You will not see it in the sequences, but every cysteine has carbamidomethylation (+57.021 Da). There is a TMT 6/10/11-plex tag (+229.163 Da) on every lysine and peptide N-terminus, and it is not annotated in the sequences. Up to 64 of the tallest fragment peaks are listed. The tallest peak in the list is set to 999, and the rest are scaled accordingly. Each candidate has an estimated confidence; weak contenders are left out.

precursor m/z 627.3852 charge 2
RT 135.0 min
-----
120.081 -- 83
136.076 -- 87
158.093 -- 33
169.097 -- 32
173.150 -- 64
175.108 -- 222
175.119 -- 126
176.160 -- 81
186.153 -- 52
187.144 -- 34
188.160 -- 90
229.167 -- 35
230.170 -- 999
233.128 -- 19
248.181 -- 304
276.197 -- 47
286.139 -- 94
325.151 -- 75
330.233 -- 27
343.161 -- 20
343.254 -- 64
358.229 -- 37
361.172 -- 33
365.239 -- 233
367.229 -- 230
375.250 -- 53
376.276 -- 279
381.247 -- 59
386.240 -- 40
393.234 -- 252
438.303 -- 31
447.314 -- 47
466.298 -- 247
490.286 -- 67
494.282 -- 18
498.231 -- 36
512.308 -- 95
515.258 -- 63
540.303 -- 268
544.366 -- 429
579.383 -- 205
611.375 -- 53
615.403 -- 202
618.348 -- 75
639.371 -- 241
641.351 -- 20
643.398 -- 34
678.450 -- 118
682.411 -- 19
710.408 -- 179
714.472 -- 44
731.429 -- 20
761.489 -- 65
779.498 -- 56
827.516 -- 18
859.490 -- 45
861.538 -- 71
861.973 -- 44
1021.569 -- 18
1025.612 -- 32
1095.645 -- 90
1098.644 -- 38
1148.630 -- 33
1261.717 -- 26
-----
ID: YFVAPAK
ID confidence: very high, 99%
PTMs: only the fixed ones
Error: -2.1 ppm
Bonds covered: 6 of 6
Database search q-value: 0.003
Organism: Homo sapiens
Precursor neutral mass: 1252.756 Da
Residues whose order the peaks leave open: none
Interpreted peaks:
* 120.081 = imm(F)
* 136.076 = imm(Y)
* 230.170 = tag ion
* 365.239 = a1
* 376.276 = y1
* 393.234 = b1
* 447.314 = y2
* 512.308 = a2
* 540.303 = b2
* 544.366 = y3
* 611.375 = a3
* 615.403 = y4
* 639.371 = b3
* 682.411 = a4
* 710.408 = b4
* 714.472 = y5
* 861.538 = y6

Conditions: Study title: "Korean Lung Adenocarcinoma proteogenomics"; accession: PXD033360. Sample organism: Homo sapiens. Sample conditions: material: lung tissue; clinical group: never-smoker lung adenocarcinoma without EGFR or ALK alteration; extract: tryptic peptides, high-pH reversed-phase fraction, global proteome; fraction: 24. The sample was digested using trypsin. Spectra from Q Exactive, fragmentation method HCD.